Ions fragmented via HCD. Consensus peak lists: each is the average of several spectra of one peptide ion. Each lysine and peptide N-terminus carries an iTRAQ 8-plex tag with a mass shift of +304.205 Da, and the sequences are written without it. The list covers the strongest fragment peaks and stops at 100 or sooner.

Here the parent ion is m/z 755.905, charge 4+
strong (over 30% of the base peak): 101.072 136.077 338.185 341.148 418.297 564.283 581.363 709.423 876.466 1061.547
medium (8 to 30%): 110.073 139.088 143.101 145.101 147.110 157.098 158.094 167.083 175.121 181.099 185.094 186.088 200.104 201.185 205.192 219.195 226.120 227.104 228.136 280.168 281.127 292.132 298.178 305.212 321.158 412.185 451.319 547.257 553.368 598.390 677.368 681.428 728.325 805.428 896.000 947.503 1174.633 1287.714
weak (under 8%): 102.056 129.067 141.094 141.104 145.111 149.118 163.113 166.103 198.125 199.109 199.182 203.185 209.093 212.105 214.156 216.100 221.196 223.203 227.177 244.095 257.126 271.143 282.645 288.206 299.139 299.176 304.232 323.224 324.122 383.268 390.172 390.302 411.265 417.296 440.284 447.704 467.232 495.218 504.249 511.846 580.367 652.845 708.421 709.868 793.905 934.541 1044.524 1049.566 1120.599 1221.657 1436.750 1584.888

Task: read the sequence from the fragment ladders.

The neutral mass calculated from the precursor m/z 755.905 and charge 4+ is 3019.591 Da.

y-ion series, C-terminus onward, starting at 19.018 (water plus a proton):
y1 175.121: +156.103 = R
y2 338.185: +163.064 = Y
y3 467.232: +129.047 = E
y4 564.283: +97.051 = P
y5 677.368: +113.085 = L/I
y6 805.428: +128.060 = Q
y7 876.466: +71.038 = A
y8 947.503: +71.037 = A
y9 1061.547: +114.044 = N
y10 1174.633: +113.086 = L/I
y11 1287.714: +113.081 = L/I
y? 1584.888: +297.174 = an unresolved gap
From the final y ion to the full peptide (MH+): 1435.71 = an unresolved gap

Take a proton (1.007) as the start and read the b series from the N-terminus:
b1 418.297: +417.290 = L/I with the terminal +304.21
b2 581.363: +163.066 = Y
b3 709.423: +128.060 = Q
b5 934.541: +225.118 = a mass that would fit P + Q
b6 1049.566: +115.025 = D
b7 1120.599: +71.033 = A
b8 1221.657: +101.058 = T
b10 1436.750: +215.093 = a mass that would fit N + T, or Q + S

Partial sequence: LYQ[225.118 Da]DAT[215.093 Da][297.174 Da]LLNAAQLPEYR. Any L could be I.

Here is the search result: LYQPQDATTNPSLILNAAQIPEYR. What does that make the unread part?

PQ weighs 225.111, for the gap of 225.118.
TN weighs 215.091, for the gap of 215.093.
PSL weighs 297.169, for the gap of 297.174.
Total: 3019.592 Da calculated, 3019.591 Da from the precursor.

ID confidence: high
Peak annotations: Imm-Q = 101.072, Imm-E = 102.056, Imm-Y = 136.077, int. PS-28 = 157.098, y1-17 = 158.094, int. PS-18 = 167.083, y1 = 175.121, int. PS = 185.094, int. NA = 186.088, int. QP-28 = 198.125, int. PE-28 = 199.109, int. LI-28 = 199.182, int. AQ = 200.104, int. PE-18 = 209.093, int. NP = 212.105, int. TN = 216.100, int. QP = 226.120, int. PE = 227.104, int. LI = 227.177, int. LN = 228.136, int. QD = 244.095, int. NAA = 257.126, int. AAQ = 271.143, int. PSL-18 = 280.168, int. NPS-18 = 281.127, y4^2+ = 282.645, int. YQ = 292.132, int. PSL = 298.178, int. NPS = 299.139, int. LNA = 299.176, intact tag = 305.212, y2-17 = 321.158, y2 = 338.185, int. PQD = 341.148, int. PEY = 390.172, a1 = 390.302, int. PSLI = 411.265, int. PQDA = 412.185, b1 = 418.297, y3 = 467.232, y4-17 = 547.257, a2 = 553.368, y4 = 564.283, b2 = 581.363, y5 = 677.368, a3 = 681.428, b3 = 709.423, y6 = 805.428, y7 = 876.466, b5 = 934.541, y8 = 947.503, y9-17 = 1044.524, b6 = 1049.566, y9 = 1061.547, b7 = 1120.599, y10 = 1174.633, b8 = 1221.657, y11 = 1287.714, b10 = 1436.750, y14 = 1584.888